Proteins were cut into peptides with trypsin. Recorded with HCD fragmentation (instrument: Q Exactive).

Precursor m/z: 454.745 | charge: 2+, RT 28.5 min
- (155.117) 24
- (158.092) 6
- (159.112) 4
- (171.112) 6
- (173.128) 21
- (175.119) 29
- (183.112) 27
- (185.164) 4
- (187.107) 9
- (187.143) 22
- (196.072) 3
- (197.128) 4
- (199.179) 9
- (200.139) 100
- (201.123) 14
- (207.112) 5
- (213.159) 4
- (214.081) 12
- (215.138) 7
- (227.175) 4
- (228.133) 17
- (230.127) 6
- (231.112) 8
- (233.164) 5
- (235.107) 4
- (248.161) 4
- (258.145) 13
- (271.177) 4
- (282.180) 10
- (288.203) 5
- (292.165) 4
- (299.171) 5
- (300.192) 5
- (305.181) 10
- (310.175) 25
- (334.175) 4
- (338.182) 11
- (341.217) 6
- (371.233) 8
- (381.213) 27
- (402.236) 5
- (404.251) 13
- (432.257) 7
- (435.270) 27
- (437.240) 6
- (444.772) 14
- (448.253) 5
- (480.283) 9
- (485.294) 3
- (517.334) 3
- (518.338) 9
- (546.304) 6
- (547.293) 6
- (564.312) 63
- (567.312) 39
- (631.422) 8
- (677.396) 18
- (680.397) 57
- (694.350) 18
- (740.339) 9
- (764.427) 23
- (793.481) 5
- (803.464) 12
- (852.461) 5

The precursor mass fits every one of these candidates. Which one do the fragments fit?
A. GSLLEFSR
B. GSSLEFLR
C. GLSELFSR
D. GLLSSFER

B fits best.

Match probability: 98%
Peak assignments:
- 158.092: y1-NH3+
- 175.119: y1+
- 214.081: b3-H2O+
- 271.177: y2-NH3+
- 288.203: y2+
- 435.270: y3+
- 546.304: y4-H2O+
- 564.312: y4+
- 677.396: y5+
- 764.427: y6+